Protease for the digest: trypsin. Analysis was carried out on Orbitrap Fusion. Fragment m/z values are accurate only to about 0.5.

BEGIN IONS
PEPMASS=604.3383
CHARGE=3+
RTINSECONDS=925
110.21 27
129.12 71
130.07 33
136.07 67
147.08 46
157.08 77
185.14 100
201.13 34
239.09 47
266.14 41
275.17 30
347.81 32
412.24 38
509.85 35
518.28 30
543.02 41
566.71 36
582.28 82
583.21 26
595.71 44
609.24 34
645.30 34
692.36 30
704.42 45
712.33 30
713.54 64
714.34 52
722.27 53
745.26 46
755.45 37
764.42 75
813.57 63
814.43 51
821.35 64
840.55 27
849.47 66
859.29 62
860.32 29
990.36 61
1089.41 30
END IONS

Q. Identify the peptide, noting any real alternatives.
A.
* LAVTHSLVMNYGLHKK | 0.99

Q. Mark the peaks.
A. 110.21 (immonium H), 136.07 (immonium Y), 147.08 (y1), 157.08 (a2), 185.14 (b2), 275.17 (y2), 412.24 (y3), 543.02 (y14^3), 566.71 (y15^3), 582.28 (y5), 583.21 (y5 M+1), 609.24 (b6), 645.30 (y11^2), 692.36 (b13-17^2), 722.27 (b7), 745.26 (y6), 764.42 (y13^2), 821.35 (b8), 840.55 (y15-18^2), 849.47 (y15^2), 859.29 (y7), 860.32 (y7 M+1), 990.36 (y8), 1089.41 (y9)

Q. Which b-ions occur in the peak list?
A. b2, b6, b7 and b8.

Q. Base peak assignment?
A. It is b2 at m/z 185.14: the first 2 residues (LA), charge 1+.